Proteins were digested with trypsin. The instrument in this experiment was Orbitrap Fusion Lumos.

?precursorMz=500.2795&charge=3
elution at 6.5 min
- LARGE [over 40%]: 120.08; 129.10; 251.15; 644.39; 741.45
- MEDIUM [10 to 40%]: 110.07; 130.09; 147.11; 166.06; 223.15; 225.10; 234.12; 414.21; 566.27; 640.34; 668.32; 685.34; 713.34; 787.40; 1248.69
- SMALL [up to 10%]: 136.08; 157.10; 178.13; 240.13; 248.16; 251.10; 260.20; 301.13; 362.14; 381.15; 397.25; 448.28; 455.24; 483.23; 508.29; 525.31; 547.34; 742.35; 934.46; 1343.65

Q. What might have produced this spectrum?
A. LHYSEKPPVSITK - 0.99

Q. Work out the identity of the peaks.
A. 110.07 imm H, 129.10 y1-H2O, 130.09 y1-NH3, 136.08 imm Y, 147.11 y1, 223.15 a2, 248.16 y2, 251.10 internal YS, 251.15 b2, 301.13 internal HY, 414.21 b3, 448.28 y4, 547.34 y5, 644.39 y6, 741.45 y7, 1248.69 y11
Looks chimeric with: GVSHGQFFDQHLK/3 at m/z 500.58, with 157.10 b2, 260.20 y2, 397.25 y3, 525.31 y4, 566.27 b6, 640.34 y5, 713.34 b7, 787.40 y6, 1343.65 y11